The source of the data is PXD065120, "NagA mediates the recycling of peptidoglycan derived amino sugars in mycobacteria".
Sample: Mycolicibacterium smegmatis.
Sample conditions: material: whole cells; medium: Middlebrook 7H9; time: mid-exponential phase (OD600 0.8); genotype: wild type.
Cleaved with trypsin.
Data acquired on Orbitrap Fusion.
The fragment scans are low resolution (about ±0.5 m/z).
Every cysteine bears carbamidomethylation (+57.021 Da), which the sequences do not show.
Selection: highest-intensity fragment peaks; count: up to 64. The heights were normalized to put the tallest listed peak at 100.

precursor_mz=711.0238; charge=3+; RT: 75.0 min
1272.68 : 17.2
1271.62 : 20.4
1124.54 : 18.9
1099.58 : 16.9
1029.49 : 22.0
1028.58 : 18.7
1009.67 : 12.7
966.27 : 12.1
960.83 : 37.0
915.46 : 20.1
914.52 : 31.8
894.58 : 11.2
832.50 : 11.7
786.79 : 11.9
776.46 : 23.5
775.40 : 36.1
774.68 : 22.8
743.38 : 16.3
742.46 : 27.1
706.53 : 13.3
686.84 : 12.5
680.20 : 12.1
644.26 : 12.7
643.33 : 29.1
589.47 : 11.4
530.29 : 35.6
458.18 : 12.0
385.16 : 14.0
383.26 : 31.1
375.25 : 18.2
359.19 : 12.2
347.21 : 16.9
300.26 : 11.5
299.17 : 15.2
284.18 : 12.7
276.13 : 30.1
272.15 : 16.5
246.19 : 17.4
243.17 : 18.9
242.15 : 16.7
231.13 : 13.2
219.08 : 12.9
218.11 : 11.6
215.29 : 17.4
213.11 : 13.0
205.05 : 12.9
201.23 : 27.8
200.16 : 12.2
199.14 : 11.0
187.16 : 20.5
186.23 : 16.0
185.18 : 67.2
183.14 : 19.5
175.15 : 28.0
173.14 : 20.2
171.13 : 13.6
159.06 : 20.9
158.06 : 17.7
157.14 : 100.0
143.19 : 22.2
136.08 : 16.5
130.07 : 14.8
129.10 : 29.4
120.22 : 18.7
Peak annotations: [(120.22, "F immonium"), (157.14, "a2+ or y1-H2O+"), (175.15, "y1+"), (185.18, "b2+"), (246.19, "y2+"), (284.18, "b3+"), (383.26, "y3+"), (530.29, "y4+"), (643.33, "y5+"), (644.26, "y5+ iso1"), (742.46, "y6+"), (743.38, "y6+ iso1"), (786.79, "y15++"), (832.50, "a9+"), (914.52, "y8+"), (915.46, "y8+ iso1"), (1028.58, "y9+"), (1099.58, "y10+"), (1271.62, "y12+"), (1272.68, "y12+ iso1")]
Best candidate: AIVGFAAETGDANGDVLFHAR (confidence 99%)
Mods: none; Calculated mass: 2130.0494 Da; Precursor error: +0.1 ppm; Matched intensity: 41%; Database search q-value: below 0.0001; Stretches of unproven order: A1-I2, G4-A6, A7-T9, G10-D11, G14-D15